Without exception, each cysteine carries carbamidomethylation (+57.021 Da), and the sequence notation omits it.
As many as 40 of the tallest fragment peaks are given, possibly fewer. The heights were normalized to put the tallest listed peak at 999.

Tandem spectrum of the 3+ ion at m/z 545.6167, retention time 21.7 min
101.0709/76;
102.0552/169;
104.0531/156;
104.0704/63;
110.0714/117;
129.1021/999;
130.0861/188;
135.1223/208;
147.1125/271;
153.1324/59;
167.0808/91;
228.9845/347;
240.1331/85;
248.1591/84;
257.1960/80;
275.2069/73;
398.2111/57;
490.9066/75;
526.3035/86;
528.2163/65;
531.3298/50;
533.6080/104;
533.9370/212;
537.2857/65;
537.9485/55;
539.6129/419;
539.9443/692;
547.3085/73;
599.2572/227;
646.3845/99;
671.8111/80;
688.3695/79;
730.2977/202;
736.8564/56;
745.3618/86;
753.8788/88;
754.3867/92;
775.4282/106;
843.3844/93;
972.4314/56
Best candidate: QMERAMLENEKKK (prob. 0.99)
Modifications: none
Elemental formula: C67H119N21O22S2
Theoretical neutral mass: 1633.8280 Da
Precursor mass error: +0.2 ppm
Matched intensity: 67%
Bonds covered: 5 of 12
Organism: Homo sapiens
Neutral mass: 1633.828 Da
Marked peaks:
101.0709/76 [a_1];
102.0552/169 [Imm-E];
104.0531/156 [Imm-M];
104.0704/63 [unknown];
110.0714/117 [unknown];
129.1021/999 [y_1-H2O];
130.0861/188 [y_1-NH3];
135.1223/208 [unknown];
147.1125/271 [y_1];
153.1324/59 [unknown];
167.0808/91 [unknown];
228.9845/347 [unknown];
240.1331/85 [unknown];
248.1591/84 [unknown];
257.1960/80 [y_2-H2O];
275.2069/73 [y_2];
398.2111/57 [unknown];
490.9066/75 [unknown];
526.3035/86 [unknown];
528.2163/65 [b_4-NH3];
531.3298/50 [unknown];
533.6080/104 [unknown];
533.9370/212 [unknown];
537.2857/65 [y_9-NH3²⁺];
537.9485/55 [unknown];
539.6129/419 [prec-H2O³⁺];
539.9443/692 [prec-NH3³⁺];
547.3085/73 [unknown];
599.2572/227 [b_5-NH3];
646.3845/99 [y_5];
671.8111/80 [b_11-H2O²⁺];
688.3695/79 [y_11²⁺];
730.2977/202 [b_6-NH3];
736.8564/56 [unknown];
745.3618/86 [unknown];
753.8788/88 [unknown];
754.3867/92 [unknown];
775.4282/106 [y_6];
843.3844/93 [b_7-NH3];
972.4314/56 [b_8-NH3]

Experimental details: This one is from Homo sapiens. Enzyme: trypsin. For these spectra the fragmentation method was HCD.